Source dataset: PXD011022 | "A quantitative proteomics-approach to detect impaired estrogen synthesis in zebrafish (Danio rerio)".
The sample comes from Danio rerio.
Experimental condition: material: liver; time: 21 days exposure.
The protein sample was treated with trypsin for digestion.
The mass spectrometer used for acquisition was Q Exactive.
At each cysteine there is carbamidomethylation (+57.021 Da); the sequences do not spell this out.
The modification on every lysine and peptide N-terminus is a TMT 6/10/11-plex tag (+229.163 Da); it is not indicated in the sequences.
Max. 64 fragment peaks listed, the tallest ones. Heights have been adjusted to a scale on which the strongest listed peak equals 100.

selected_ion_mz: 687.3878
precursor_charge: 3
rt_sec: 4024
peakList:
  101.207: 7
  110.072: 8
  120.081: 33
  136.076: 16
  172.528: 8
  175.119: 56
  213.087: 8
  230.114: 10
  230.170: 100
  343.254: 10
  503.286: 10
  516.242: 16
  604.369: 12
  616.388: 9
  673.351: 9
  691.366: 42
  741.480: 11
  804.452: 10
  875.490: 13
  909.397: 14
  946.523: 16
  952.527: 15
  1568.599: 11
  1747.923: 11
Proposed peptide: LCSTLAAALGKPEDR (confidence 99%)
Mods: only the fixed ones | Chemical formula: C83[13C]8H156N22[15N]2O27S | Intensity explained: 62% | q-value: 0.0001 | Protein match: D-dopachrome decarboxylase (ddt, Q6IQL4) | Protein positions: 23-37 | Species: Danio rerio | Measured neutral mass: 2059.142 Da | Residues whose order the peaks leave open: S3-T4, A8-K11, P12-D14
Interpreted peaks: 230.170 whole tag; 175.119 y1; 691.366 b4; 946.523 b7; 516.242 y4; 875.490 b6; 343.254 b1; 804.452 b5; 503.286 b2; 673.351 b4-H2O